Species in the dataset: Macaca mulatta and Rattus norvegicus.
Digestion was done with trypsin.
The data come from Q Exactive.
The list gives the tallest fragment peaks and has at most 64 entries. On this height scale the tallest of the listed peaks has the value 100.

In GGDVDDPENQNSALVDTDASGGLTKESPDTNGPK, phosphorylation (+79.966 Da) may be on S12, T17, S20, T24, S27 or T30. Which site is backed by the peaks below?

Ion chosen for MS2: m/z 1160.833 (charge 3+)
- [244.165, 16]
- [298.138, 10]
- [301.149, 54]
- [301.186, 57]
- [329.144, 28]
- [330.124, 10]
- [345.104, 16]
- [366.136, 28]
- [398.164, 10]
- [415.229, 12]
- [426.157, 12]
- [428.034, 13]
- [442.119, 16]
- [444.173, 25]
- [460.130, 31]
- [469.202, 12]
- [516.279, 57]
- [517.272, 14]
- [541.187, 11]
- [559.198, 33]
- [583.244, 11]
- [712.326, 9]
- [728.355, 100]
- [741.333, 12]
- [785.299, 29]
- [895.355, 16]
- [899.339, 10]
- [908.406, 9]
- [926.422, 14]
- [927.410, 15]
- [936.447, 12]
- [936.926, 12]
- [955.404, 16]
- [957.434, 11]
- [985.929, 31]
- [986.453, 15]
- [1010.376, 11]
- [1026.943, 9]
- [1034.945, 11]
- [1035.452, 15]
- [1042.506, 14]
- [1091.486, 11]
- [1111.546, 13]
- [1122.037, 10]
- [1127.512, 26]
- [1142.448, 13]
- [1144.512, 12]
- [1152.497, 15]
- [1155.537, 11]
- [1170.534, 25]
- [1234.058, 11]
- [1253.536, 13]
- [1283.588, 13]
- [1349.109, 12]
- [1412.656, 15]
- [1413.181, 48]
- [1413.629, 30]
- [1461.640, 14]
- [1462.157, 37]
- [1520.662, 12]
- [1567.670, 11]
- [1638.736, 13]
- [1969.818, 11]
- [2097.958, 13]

It is S27, and not T24, that fits y8 at 895.355 and y10 at 1152.497. The assignment to S27 agrees with y5 at 516.279 and y7 at 728.355, while the assignment to T30 does not. The site that agrees with y8 at 895.355, y10 at 1152.497 and y11 at 1253.536 is S27 and not S20. The site is S27, that is, GGDVDDPENQNSALVDTDASGGLTKES(+79.97)PDTNGPK.

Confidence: 0.99
Matched peaks: 244.165 y2 | 301.149 a4 | 301.186 y3 | 329.144 b4 | 415.229 y4 | 426.157 b5-H2O | 444.173 b5 | 469.202 internal-PENQ | 516.279 y5 | 541.187 b6-H2O | 559.198 b6 | 583.244 internal-PENQN | 712.326 y13^2+ | 728.355 y7 | 785.299 b8 | 895.355 y8 | 899.339 b9 | 926.422 y9-H3PO4 | 936.447 y19-H3PO4^2+ | 1010.376 b10-NH3 | 1034.945 y20^2+ | 1035.452 y20^2+ M+1 | 1042.506 y21-H3PO4^2+ | 1091.486 y21^2+ | 1152.497 y10 | 1170.534 y23^2+ | 1253.536 y11 | 1412.656 y28-H3PO4^2+ | 1461.640 y28^2+ | 1567.670 y15 | 1638.736 y16 | 1969.818 y19